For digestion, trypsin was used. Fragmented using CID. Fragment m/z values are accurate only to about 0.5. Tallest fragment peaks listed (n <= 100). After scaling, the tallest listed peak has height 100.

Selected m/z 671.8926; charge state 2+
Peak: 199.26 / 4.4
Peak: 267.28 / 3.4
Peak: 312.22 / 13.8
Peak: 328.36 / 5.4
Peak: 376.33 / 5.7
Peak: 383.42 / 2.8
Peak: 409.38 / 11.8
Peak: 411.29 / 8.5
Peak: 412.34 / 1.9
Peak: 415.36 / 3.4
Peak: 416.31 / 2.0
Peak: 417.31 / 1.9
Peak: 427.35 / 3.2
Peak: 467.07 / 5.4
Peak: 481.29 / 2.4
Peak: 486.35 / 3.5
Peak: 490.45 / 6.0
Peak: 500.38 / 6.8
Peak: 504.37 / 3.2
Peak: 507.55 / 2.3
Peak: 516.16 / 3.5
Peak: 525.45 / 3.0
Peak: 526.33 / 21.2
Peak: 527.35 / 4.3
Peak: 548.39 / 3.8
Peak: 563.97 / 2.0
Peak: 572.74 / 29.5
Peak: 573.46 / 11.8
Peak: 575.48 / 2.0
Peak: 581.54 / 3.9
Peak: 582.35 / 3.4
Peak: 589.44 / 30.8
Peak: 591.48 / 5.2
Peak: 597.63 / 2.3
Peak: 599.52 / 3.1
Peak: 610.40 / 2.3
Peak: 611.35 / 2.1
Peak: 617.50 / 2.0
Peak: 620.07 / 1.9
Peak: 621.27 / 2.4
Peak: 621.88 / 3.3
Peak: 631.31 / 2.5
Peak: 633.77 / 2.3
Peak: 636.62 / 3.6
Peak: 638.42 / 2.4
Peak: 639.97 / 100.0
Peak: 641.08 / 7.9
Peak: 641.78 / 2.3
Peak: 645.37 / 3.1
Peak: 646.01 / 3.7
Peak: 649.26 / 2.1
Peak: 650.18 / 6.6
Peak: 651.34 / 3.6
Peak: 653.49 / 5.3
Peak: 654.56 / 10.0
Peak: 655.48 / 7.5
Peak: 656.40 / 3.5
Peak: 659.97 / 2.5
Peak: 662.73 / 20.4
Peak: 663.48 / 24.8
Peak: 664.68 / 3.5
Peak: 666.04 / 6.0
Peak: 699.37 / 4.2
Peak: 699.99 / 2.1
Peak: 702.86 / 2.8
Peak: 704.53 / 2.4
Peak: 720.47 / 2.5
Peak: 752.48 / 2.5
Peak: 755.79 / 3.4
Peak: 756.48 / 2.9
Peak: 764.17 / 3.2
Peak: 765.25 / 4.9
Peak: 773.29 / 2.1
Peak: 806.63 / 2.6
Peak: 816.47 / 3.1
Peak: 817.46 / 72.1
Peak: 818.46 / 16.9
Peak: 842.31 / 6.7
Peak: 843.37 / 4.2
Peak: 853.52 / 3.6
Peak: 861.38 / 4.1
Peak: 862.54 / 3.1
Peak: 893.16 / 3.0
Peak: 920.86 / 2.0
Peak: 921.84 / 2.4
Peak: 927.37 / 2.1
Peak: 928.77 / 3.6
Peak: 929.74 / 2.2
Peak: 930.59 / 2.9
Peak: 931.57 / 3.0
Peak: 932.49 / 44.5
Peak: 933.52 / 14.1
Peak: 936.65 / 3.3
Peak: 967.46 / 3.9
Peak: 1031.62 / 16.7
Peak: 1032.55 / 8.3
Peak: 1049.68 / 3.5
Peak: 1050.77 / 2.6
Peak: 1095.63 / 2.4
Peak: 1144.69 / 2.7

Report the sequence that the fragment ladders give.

Given a precursor m/z of 671.8926 and a charge of 2+, the neutral mass equals 1341.771 Da.

With water plus a proton (19.018) as the starting point, the y ladder from the C-terminus reads:
y1 376.33: +357.31 = K(+229.16)
y2 490.45: +114.12 = N
y3 591.48: +101.03 = T
y4 720.47: +128.99 = E
y5 817.46: +96.99 = P
y6 932.49: +115.03 = D
y7 1031.62: +99.13 = V
y8 1144.69: +113.07 = L/I
The whole peptide (MH+) lies 198.09 above the last y ion, matching a gap consistent with P + T, or V + V

From the N-terminus, the b series, with one proton (1.007) as its origin:
b2 199.26: +198.25 = a gap consistent with P + T, or V + V
b3 312.22: +112.96 = L/I
b4 411.29: +99.07 = V
b5 526.33: +115.04 = D
b7 752.48: +226.15 = a gap consistent with E + P, or L/I + L/I
b8 853.52: +101.04 = T
b9 967.46: +113.94 = N
Delta (MH+ - H2O - last b): 357.31 = K(+229.16)

The steps fix [198.25 Da]LVDPETNK(+229.16), where a mass stands for residues that they leave open. L is written for L/I.

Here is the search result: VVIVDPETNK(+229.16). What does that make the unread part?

VV accounts for the 198.25 gap (calc. 198.137).
Peptide mass: 1341.771 Da (calculated).

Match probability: 99%
Ion assignments:
817.46 → y5
932.49 → y6
572.74 → y8++
526.33 → b5
662.73 → p-H2O++
818.46 → y5 isotope
1031.62 → y7
933.52 → y6 isotope
312.22 → b3
409.38 → y5++
411.29 → b4
1032.55 → y7 isotope
490.45 → y2
376.33 → y1
591.48 → y3
199.26 → b2
527.35 → b5 isotope
967.46 → b9
853.52 → b8
1144.69 → y8
752.48 → b7
720.47 → y4
412.34 → b4 isotope